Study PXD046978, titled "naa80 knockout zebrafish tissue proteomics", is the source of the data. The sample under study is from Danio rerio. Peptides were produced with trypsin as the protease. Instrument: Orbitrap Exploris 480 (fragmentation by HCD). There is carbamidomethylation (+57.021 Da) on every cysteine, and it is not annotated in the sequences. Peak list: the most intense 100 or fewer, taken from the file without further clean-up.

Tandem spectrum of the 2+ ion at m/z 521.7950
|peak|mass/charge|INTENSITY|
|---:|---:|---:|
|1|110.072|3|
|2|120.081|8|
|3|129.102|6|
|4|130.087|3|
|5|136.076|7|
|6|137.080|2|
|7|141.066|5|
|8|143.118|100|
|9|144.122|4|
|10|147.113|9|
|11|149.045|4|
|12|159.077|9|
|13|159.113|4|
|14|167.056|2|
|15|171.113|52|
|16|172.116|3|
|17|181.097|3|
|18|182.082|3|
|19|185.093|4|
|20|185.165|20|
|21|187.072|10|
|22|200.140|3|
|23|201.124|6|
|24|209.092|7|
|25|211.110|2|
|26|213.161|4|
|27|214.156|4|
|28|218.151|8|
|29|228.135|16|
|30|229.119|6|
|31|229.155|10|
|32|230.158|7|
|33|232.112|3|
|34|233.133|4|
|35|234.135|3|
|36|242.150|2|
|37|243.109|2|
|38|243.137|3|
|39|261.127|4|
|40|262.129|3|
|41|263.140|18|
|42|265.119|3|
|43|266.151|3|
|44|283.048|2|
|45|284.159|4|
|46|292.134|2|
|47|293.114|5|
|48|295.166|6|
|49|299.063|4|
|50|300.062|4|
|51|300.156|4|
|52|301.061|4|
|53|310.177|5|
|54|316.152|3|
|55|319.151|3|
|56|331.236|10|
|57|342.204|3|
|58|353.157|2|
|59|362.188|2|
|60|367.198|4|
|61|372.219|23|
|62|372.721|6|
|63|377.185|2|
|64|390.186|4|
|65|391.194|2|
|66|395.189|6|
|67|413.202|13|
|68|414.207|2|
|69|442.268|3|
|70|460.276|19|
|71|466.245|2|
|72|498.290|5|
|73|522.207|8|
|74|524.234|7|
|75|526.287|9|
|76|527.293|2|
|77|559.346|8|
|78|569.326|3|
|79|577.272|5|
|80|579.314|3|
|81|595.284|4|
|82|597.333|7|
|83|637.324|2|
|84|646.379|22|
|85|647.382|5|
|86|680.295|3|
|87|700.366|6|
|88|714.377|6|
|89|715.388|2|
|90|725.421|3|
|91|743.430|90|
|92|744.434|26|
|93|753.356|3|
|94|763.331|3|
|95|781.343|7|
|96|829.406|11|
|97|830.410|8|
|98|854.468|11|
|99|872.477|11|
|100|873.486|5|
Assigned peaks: 147.113 is y1, 218.151 is y2, 331.236 is y3, 460.276 is y4, 559.346 is y5, 646.379 is y6, 743.430 is y7, 372.219 is y7²⁺, 872.477 is y8, 171.113 is b2, 300.156 is b3, 129.102 is y1-H2O, 130.087 is y1-NH3, 200.140 is y2-H2O, 201.124 is y2-NH3, 442.268 is y4-H2O, 725.421 is y7-H2O, 854.468 is y8-H2O, 143.118 is a2, 185.093 is internal-PS, 211.110 is internal-VE-H2O, 229.119 is internal-VE, 243.137 is internal-LE, 266.151 is internal-PSV-H2O, 284.159 is internal-PSV, 316.152 is internal-SVE, 342.204 is internal-VEL, 413.202 is internal-EPSV, 526.287 is internal-PSVEL, 144.122 is a2 iso1, 172.116 is b2 iso1, 372.721 is y7²⁺ iso1, 414.207 is internal-EPSV iso1, 527.293 is internal-PSVEL iso1, 647.382 is y6 iso1, 744.434 is y7 iso1, 873.486 is y8 iso1
Matches: {"GLEPSVELAK": "very high, 99%"}
Bonds covered: 8 of 9
Taxon: Danio rerio
Measured neutral mass: 1041.575 Da
Order not fixed by the main ion series: G1-L2